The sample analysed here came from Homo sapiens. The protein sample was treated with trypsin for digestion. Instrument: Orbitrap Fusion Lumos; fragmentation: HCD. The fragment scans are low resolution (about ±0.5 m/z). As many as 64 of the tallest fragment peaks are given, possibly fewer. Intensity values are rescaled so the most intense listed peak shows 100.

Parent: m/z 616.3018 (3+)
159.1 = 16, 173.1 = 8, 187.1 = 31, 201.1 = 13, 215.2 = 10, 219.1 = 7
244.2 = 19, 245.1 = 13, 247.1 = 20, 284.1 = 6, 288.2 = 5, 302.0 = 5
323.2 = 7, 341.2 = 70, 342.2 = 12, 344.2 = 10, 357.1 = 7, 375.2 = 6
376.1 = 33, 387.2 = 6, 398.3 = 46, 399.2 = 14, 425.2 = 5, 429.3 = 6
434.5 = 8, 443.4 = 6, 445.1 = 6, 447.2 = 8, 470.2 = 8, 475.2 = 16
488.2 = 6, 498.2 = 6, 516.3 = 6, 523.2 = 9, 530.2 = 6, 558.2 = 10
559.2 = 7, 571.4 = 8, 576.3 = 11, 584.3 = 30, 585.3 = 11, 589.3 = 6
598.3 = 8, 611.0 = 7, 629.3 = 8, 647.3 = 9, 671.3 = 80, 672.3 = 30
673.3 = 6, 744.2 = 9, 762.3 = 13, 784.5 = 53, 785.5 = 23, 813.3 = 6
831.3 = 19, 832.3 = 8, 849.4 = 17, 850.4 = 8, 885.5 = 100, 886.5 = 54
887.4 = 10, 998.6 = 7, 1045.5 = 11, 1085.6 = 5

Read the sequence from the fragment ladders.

The 3+ precursor ion, m/z 616.3018, has neutral mass 1845.884 Da.

Series: y; read from: C-terminus; start: water plus a proton (19.018):
y2 244.2: +225.2 = maybe K/Q + P; order not shown
y3 341.2: +97.0 = P
y4 398.3: +57.1 = G
y5 584.3: +186.0 = W
y6 671.3: +87.0 = S
y7 784.5: +113.2 = L/I
y8 885.5: +101.0 = T
y9 998.6: +113.1 = L/I
y10 1085.6: +87.0 = S
Last y ion to whole peptide (MH+): 761.3 = residues left unassigned

b ions in order from the N-terminus, measured from a proton (1.007):
b2 247.1: +246.1 = maybe D + M, or F + V, or M(+15.99) + V; order not shown
b3 376.1: +129.0 = E
b4 475.2: +99.1 = V
b5 576.3: +101.1 = T
b6 647.3: +71.0 = A
b7 762.3: +115.0 = D
b8 849.4: +87.1 = S

So far the sequence reads [gap 246.1]EVTADSLTLSWGP[gap 225.2], with masses in place of the unread parts. Read L as L or I.

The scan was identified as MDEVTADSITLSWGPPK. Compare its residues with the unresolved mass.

The gap of 246.1 is MD, calculated 246.067.
The gap of 225.2 is PK, calculated 225.148.
Calculated mass 1845.882 Da; observed 1845.884 Da.

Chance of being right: 99%
Peak assignments: 244.2 [y(2) +PK]; 341.2 [y(3) +P]; 398.3 [y(4) +G]; 584.3 [y(5) +W]; 671.3 [y(6) +S]; 784.5 [y(7) +L]; 885.5 [y(8) +T]; 443.4 [y(8)^2]; 998.6 [y(9) +I]; 1085.6 [y(10) +S]; 247.1 [b(2) +MD]; 376.1 [b(3) +E]; 475.2 [b(4) +V]; 576.3 [b(5) +T]; 647.3 [b(6) +A]; 762.3 [b(7) +D]; 849.4 [b(8) +S]; 425.2 [b(8)^2]; 323.2 [y(3)-H2O]; 558.2 [b(5)-H2O]; 629.3 [b(6)-H2O]; 744.2 [b(7)-H2O]; 831.3 [b(8)-H2O]; 1045.5 [b(10)-H2O]; 523.2 [b(10)-H2O^2]; 219.1 [a(2)]; 447.2 [a(4)]; 159.1 [imm. W]; 399.2 [y(4) isotope]; 585.3 [y(5) isotope]; 672.3 [y(6) isotope]; 785.5 [y(7) isotope]; 832.3 [b(8)-H2O isotope]; 850.4 [b(8) isotope]; 886.5 [y(8) isotope]